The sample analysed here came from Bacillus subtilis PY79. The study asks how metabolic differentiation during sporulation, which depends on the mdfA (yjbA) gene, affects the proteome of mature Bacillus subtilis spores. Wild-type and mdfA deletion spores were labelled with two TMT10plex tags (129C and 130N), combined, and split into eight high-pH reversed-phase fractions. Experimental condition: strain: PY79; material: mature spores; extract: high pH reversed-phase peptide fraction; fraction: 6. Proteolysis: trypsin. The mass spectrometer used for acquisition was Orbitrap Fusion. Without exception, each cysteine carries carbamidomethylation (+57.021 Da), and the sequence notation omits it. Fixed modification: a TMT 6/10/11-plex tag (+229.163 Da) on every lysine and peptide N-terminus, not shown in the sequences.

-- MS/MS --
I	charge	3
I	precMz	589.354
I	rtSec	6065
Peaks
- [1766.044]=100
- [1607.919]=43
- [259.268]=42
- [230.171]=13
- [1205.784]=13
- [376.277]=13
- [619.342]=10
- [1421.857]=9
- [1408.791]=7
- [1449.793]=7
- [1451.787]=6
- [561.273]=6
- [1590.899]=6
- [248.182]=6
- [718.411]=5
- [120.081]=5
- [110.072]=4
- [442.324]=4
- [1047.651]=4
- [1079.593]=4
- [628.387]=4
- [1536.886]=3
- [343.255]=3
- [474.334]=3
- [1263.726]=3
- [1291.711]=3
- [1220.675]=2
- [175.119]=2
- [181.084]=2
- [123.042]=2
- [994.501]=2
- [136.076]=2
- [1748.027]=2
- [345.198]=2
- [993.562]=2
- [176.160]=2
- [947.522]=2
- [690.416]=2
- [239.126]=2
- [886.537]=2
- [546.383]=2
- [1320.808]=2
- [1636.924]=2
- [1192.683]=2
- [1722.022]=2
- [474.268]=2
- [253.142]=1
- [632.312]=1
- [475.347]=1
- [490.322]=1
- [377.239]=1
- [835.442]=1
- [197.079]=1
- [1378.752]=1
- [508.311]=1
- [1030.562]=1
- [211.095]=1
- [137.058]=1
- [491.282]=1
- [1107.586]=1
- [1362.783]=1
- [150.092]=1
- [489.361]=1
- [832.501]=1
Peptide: not identified
Precursor neutral mass: 1765.040 Da